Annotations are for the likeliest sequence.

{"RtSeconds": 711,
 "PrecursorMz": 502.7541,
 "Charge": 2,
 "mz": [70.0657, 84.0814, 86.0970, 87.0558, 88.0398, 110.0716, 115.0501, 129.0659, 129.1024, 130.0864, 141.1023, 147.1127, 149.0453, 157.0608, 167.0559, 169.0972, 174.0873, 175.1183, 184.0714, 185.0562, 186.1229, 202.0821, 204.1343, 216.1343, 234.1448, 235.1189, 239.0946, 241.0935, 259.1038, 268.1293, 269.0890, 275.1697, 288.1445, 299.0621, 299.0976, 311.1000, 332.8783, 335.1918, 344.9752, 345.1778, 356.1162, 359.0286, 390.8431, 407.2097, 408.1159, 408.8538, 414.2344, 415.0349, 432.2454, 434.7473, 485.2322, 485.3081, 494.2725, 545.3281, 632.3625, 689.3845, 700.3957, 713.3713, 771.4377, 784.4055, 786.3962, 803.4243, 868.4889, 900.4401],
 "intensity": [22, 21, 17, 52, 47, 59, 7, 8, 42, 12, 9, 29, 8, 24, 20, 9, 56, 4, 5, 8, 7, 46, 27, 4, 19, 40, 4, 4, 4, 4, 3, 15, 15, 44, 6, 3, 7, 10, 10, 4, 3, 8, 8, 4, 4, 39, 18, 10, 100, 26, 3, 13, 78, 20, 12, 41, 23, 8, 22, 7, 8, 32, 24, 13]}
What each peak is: 70.0657 [imm. P]; 84.0814 [imm. K-NH3]; 86.0970 [imm. L/I]; 87.0558 [a1]; 129.1024 [y1-H2O]; 130.0864 [y1-NH3]; 147.1127 [y1]; 174.0873 [a2]; 184.0714 [b2-H2O]; 185.0562 [b2-NH3]; 202.0821 [b2]; 216.1343 [y2-H2O]; 234.1448 [y2]; 241.0935 [internal SNG-H2O]; 259.1038 [internal SNG]; 299.0976 [b3-NH3]; 335.1918 [y3]; 356.1162 [b4-NH3]; 414.2344 [y4-H2O]; 432.2454 [y4]; 545.3281 [y5]; 632.3625 [y6]; 689.3845 [y7]; 786.3962 [y8-NH3]; 803.4243 [y8]
Possible identities:
#1 NSNGSLPTSK 99%
Elemental formula: C40H69N13O17
Calculated monoisotopic mass: 1003.4934 Da
Precursor error: +0.2 ppm
Share of listed intensity explained: 47%
Backbone bonds with an ion: 8 of 9
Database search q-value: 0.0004
Precursor neutral mass: 1003.494 Da
Residues the ladder does not order: N1-S2

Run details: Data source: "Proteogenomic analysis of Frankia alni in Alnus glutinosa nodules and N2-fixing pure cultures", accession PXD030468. Conditions of this sample: organism: Frankia alni; strain: ACN14a. The peptides come from proteins digested with trypsin. Spectra from Q Exactive HF.